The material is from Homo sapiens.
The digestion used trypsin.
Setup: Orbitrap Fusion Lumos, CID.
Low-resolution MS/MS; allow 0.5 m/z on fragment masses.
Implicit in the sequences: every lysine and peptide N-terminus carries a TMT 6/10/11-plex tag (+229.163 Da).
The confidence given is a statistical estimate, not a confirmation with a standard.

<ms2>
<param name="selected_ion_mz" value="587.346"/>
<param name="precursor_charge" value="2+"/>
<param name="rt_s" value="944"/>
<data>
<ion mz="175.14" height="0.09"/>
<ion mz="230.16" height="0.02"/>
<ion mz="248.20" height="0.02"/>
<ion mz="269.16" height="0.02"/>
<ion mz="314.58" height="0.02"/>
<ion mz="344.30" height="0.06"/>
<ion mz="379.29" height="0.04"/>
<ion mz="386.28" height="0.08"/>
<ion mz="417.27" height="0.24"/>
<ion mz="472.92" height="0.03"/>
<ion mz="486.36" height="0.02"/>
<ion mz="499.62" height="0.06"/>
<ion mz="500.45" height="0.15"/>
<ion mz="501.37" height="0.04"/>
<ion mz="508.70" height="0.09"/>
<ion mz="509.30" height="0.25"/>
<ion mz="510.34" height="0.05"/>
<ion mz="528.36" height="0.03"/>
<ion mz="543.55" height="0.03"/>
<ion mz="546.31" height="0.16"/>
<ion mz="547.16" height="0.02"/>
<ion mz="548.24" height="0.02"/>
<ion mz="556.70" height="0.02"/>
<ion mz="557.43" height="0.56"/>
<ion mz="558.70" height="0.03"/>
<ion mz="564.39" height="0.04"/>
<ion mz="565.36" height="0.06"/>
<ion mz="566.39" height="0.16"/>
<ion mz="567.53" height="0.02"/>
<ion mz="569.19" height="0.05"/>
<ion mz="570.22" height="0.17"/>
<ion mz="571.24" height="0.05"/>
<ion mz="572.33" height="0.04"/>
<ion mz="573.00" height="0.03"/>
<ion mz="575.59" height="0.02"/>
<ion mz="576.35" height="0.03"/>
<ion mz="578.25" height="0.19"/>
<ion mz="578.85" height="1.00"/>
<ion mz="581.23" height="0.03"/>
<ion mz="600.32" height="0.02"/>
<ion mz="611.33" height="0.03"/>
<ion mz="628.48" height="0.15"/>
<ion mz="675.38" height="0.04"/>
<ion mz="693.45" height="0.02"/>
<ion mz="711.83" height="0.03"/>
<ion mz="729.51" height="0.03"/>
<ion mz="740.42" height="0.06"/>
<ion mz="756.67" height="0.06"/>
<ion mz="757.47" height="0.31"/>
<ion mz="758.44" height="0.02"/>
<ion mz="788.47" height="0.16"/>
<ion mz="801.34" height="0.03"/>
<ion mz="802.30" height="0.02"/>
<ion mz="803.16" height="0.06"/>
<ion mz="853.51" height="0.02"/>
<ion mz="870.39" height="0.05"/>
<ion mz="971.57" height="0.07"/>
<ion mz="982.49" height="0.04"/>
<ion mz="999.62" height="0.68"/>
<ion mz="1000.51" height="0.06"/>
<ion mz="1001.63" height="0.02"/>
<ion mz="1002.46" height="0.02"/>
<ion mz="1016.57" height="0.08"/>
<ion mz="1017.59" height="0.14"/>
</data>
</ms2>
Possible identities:
  RLEELER 45%
  RIEELER 45%
  RLEEIER 10%
The sequence fits with Ile and with Leu.
Interpreted peaks for the leading candidate:
  999.62 b6
  757.47 b4
  417.27 y3
  578.25 p-H2O 2+
  788.47 y6
  546.31 y4
  628.48 b3
  500.45 b6 2+
  175.14 y1
  386.28 b1
  971.57 a6
  740.42 b4-NH3
  1000.51 b6 isotope
  982.49 b6-NH3
  675.38 y5
  528.36 y4-H2O
  611.33 b3-NH3
  729.51 a4
  547.16 y4 isotope
  853.51 b5-NH3
  758.44 b4 isotope